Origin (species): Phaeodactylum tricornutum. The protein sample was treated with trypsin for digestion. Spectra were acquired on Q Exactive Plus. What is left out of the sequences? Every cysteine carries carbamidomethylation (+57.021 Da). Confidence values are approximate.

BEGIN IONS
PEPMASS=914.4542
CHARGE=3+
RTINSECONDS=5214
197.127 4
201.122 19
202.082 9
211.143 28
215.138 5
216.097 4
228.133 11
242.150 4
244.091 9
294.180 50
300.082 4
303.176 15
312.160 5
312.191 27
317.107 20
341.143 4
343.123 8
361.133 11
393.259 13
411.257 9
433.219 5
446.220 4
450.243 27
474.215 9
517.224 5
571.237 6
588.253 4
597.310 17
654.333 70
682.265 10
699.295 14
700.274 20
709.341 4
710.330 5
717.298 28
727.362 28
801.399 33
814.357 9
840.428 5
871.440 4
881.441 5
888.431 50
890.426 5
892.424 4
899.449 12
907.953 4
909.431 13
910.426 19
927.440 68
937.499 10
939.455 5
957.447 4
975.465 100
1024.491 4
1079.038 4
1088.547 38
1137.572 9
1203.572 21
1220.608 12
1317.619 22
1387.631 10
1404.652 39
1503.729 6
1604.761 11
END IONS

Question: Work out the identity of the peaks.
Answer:
197.13 → int LT-H2O
201.12 → int TV
202.08 → int SN
211.14 → int PI
215.14 → int LT
216.10 → int NE-CO
228.13 → int LN
244.09 → int NE
294.18 → int PLT-H2O
303.18 → y2
312.19 → int PLT
317.11 → int SND
341.14 → int NEP
343.12 → b4-H2O
361.13 → b4
411.26 → int PLTV
433.22 → y3-NH3
446.22 → a5
450.24 → y3
474.22 → b5
571.24 → b6-NH3
588.25 → b6
597.31 → y4
654.33 → y5
699.30 → b7-H2O
700.27 → b7-NH3
717.30 → b7
801.40 → y6
814.36 → b8
888.43 → y7
899.45 → y16-NH3(2+)
907.95 → y16(2+)
909.43 → b9-H2O
927.44 → b9
957.45 → y8-H2O
975.47 → y8
1024.49 → b10
1088.55 → y9
1137.57 → b11
1203.57 → y10
1220.61 → b12-H2O
1317.62 → y11
1387.63 → y12-NH3
1404.65 → y12
1503.73 → y13
1604.76 → y14

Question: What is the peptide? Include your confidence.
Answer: TGSDLNEPIPLTVSNDLSSFGFFQR 0.99

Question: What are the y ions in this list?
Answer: y2, y3, y4, y5, y6, y7, y8, y9, y10, y11, y12, y13, y14 and y16.